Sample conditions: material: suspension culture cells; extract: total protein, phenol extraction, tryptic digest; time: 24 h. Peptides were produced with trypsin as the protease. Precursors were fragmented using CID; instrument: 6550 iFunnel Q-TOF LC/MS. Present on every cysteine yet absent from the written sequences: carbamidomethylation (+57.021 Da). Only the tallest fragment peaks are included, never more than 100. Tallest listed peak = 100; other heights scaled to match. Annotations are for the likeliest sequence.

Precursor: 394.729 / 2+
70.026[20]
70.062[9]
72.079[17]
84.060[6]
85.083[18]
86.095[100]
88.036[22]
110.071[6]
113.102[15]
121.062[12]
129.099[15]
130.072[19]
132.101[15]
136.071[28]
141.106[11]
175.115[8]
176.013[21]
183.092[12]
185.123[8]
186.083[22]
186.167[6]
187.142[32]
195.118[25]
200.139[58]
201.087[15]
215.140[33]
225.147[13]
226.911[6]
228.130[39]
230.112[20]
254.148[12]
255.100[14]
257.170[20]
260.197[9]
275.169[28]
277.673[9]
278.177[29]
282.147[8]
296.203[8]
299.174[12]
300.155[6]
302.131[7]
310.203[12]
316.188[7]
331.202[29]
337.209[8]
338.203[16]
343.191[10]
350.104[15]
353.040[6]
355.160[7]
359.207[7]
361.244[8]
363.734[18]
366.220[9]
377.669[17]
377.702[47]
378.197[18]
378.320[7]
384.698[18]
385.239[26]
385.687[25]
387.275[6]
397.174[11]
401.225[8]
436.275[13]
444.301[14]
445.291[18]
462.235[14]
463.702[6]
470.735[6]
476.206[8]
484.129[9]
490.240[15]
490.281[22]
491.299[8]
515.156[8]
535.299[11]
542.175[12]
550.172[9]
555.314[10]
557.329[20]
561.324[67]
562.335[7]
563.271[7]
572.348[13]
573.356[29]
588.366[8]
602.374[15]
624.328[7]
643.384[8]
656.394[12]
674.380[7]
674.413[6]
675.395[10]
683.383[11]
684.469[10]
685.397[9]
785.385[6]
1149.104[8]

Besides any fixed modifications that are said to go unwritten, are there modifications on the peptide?
No, none.

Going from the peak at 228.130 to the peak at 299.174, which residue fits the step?
Peak-to-peak difference 71.044; matches alanine (A), residue mass 71.037.

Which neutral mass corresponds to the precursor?
First m/z − 1.00728, then × 2: 787.443 Da.

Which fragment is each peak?
imm(L/I) = 86.095 | a(2) = 200.139 | b(2) = 228.130 | y(2) = 260.197 | b(3)-17 = 282.147 | b(3) = 299.174 | y(3) = 361.244 | y(4) = 490.281 | y(5) = 561.324 | b(6)-18 = 624.328 | y(6)-18 = 656.394 | y(6) = 674.413

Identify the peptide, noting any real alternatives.
#1 NLAETLK - near certain

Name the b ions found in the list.
b2 and b3.

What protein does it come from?
Small glutamine-rich tetratricopeptide repeat-containing protein alpha (L484_004393, W9S1X8, Morus notabilis), residues 183 to 189.

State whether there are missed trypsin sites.
None present.

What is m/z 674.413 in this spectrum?
The m/z 674.413 peak is y(6), meaning the last 6 residues (LAETLK), charge 1+.